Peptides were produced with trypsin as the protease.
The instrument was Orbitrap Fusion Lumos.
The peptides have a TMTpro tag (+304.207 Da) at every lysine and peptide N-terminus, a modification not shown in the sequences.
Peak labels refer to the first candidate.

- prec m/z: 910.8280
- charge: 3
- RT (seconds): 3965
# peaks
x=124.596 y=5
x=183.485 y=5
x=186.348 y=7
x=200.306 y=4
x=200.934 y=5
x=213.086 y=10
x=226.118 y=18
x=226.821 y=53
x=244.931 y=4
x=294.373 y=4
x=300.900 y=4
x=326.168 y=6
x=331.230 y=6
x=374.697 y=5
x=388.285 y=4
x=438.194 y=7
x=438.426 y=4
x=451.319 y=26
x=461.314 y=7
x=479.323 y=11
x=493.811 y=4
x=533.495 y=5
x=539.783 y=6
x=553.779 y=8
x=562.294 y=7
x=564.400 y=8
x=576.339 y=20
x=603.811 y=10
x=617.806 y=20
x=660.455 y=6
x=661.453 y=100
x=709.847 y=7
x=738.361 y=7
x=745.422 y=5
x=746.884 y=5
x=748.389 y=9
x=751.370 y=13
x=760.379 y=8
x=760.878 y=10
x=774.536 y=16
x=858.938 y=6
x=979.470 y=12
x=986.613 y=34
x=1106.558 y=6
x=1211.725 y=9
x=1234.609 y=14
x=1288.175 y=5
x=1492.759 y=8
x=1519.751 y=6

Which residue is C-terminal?
Lysine (K)

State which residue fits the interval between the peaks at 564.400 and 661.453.
The spacing of 97.053 matches proline (P), whose residue mass is 97.053.

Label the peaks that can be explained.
{"y3": 661.453, "y6": 986.613, "y1": 451.319, "b2": 576.339, "b8^2": 617.806, "internal-QP": 226.118, "y4": 774.536, "b8": 1234.609, "b11-H2O^2": 751.370, "b11^2 iso1": 760.878, "internal-PD": 213.086, "y8": 1211.725, "b4": 748.389, "b11^2": 760.379, "b7^2": 553.779, "y2": 564.400, "b1": 461.314, "internal-PQPD": 438.194, "b10^2": 709.847, "y3^2": 331.230, "b11": 1519.751, "internal-PDI": 326.168, "b7": 1106.558, "b4^2": 374.697, "y6^2": 493.811}

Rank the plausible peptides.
{"RN[Deamidated]GDMLNQPSTPQPDIPLK": 0.98}

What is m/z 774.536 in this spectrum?
m/z 774.536 is identified as y4, representing the last 4 residues (IPLK), charge 1+.